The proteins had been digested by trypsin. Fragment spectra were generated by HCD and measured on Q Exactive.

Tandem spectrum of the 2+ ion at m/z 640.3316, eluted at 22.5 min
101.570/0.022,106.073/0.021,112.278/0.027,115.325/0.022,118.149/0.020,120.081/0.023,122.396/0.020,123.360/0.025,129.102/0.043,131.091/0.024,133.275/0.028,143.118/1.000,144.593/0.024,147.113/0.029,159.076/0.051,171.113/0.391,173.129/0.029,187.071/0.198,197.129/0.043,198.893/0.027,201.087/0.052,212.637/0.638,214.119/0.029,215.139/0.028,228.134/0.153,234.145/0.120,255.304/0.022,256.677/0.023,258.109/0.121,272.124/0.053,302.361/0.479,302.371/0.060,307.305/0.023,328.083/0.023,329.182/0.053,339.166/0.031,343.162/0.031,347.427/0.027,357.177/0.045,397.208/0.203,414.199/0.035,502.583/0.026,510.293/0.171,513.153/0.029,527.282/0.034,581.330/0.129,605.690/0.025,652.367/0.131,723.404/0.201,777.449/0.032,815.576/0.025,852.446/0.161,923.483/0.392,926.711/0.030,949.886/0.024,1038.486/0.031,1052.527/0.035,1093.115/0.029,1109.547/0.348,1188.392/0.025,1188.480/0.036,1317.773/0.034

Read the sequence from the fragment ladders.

The precursor has m/z 640.3316 and charge 2+, which gives a neutral mass of 1278.649 Da.

y series, read from the C-terminus, starting from water plus a proton (19.018):
y1 147.113: +128.095 = K
y2 234.145: +87.032 = S
y3 397.208: +163.063 = Y
y4 510.293: +113.085 = L/I
y5 581.330: +71.037 = A
y6 652.367: +71.037 = A
y7 723.404: +71.037 = A
y8 852.446: +129.042 = E
y9 923.483: +71.037 = A
y10 1052.527: +129.044 = E
y11 1109.547: +57.020 = G
What remains between the final y ion and the whole peptide (MH+)? 170.11 = tentatively A + V, or G + L/I, order unknown

b ladder, starting at 1.007 for a proton, read from the N-terminus:
b2 171.113: +170.106 = tentatively A + V, or G + L/I, order unknown
b3 228.134: +57.021 = G
b4 357.177: +129.043 = E

These singly charged ions give only part of the sequence: [gap 170.106]GEAEAAALYSK. Any L could be I.

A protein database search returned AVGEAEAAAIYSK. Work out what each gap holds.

- AV: calculated 170.106, observed 170.106
The whole peptide comes to 1278.646 Da, against 1278.649 measured.

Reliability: 99%
Matched peaks:
147.11 → y1 +K
234.15 → y2 +S
397.21 → y3 +Y
510.29 → y4 +I
581.33 → y5 +A
652.37 → y6 +A
723.40 → y7 +A
852.45 → y8 +E
923.48 → y9 +A
1052.53 → y10 +E
1109.55 → y11 +G
171.11 → b2 +AV
228.13 → b3 +G
357.18 → b4 +E
129.10 → y1-H2O
339.17 → b4-H2O
143.12 → a2
329.18 → a4
159.08 → int GE-CO
187.07 → int GE
201.09 → int EA
214.12 → int AAA
258.11 → int GEA
272.12 → int AEA
343.16 → int AEAA